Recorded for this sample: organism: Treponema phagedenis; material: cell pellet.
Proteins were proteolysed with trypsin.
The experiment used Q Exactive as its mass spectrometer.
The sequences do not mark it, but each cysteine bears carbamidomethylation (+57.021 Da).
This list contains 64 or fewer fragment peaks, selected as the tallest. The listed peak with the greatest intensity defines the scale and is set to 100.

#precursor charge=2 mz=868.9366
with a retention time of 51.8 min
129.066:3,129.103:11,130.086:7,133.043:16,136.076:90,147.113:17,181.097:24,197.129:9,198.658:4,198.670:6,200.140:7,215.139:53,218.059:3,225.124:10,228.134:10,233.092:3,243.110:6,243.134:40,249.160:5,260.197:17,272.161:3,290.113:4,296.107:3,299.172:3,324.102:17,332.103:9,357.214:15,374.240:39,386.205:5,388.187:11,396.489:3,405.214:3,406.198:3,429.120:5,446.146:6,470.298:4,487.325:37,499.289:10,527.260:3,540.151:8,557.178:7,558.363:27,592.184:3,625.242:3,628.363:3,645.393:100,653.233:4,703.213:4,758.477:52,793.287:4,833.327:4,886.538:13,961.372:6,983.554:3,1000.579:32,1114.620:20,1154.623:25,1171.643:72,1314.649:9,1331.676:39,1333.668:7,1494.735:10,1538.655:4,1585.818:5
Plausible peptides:
#1 ELYCGNNQISALNLK [99%]
PTMs: only the fixed ones; Mass error: +1.3 ppm; Intensity explained: 86%; From protein: Uncharacterized protein (FUT82_13820, A0A0B7GT47)
Assignments: 147.113 [y1] | 260.197 [y2] | 374.240 [y3] | 487.325 [y4] | 558.363 [y5] | 645.393 [y6] | 758.477 [y7] | 886.538 [y8] | 1000.579 [y9] | 1114.620 [y10] | 1171.643 [y11] | 1331.676 [y12] | 1494.735 [y13] | 243.134 [b2] | 406.198 [b3] | 129.103 [y1-H2O] | 130.086 [y1-NH3] | 357.214 [y3-NH3] | 470.298 [y4-NH3] | 628.363 [y6-NH3] | 983.554 [y9-NH3] | 1154.623 [y11-NH3] | 1314.649 [y12-NH3] | 225.124 [b2-H2O] | 388.187 [b3-H2O] | 833.327 [b7-H2O] | 215.139 [a2] | 200.140 [LN-CO internal] | 218.059 [CG internal] | 228.134 [LN internal] | 243.110 [NQ internal] | 272.161 [ISA internal] | 296.107 [YC-CO internal] | 299.172 [ALN internal] | 324.102 [YC internal] | 332.103 [CGN internal] | 386.205 [SALN internal] | 446.146 [CGNN internal] | 133.043 [immonium C(cam)] | 136.076 [immonium Y]